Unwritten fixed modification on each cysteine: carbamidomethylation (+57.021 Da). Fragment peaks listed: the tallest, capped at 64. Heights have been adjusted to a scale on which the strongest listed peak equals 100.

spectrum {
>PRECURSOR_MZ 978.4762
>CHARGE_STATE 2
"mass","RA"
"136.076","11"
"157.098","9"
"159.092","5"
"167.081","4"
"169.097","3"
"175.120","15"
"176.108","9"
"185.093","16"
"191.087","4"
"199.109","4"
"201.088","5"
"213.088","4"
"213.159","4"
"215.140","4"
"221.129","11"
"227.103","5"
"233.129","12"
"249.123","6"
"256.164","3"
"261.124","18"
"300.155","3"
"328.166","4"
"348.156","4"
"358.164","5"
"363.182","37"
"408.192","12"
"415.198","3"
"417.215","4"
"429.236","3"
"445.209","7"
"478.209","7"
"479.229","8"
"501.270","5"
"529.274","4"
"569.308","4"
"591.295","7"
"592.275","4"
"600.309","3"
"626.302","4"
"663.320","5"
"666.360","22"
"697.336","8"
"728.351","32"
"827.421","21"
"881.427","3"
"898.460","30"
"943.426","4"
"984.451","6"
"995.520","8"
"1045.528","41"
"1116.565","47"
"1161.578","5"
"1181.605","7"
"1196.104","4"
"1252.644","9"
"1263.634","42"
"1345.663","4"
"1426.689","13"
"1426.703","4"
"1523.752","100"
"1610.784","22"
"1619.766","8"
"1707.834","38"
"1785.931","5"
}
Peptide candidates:
#1 FTPSPYFAFAVHIDGMR - 99%
Theoretical neutral mass: 1954.9400 Da
Error: -1.1 ppm
Explained intensity: 79%
Bonds covered: 14 of 16
Ion assignments:
- 136.076: Y immonium
- 157.098: int. PS-CO
- 167.081: int. PS-H2O
- 175.120: y1
- 185.093: int. PS
- 199.109: int. TP
- 221.129: a2
- 233.129: int. PY-CO
- 249.123: b2
- 261.124: int. PY
- 328.166: b3-H2O
- 348.156: int. SPY
- 363.182: y3
- 408.192: int. PYF
- 415.198: b4-H2O
- 445.209: int. PSPY
- 478.209: y4
- 479.229: int. PYFA
- 591.295: y5
- 592.275: int. PSPYF
- 626.302: int. PYFAF
- 663.320: int. PSPYFA
- 697.336: int. PYFAFA
- 728.351: y6
- 827.421: y7
- 881.427: y8-NH3
- 898.460: y8
- 1045.528: y9
- 1116.565: y10
- 1263.634: y11
- 1426.689: y12
- 1523.752: y13
- 1610.784: y14
- 1707.834: y15

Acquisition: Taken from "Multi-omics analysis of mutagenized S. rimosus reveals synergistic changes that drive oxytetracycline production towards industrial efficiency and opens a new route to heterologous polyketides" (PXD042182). Sample from Streptomyces rimosus subsp. rimosus. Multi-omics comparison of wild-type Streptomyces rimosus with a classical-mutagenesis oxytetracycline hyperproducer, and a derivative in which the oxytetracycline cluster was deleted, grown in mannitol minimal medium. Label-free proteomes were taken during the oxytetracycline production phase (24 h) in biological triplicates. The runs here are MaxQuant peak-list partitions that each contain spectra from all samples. Sample details: material: cells. Protein cleavage by trypsin. Tandem mass spectra were obtained on Q Exactive HF. The software merged each recognised isotope cluster into one peak at charge 1.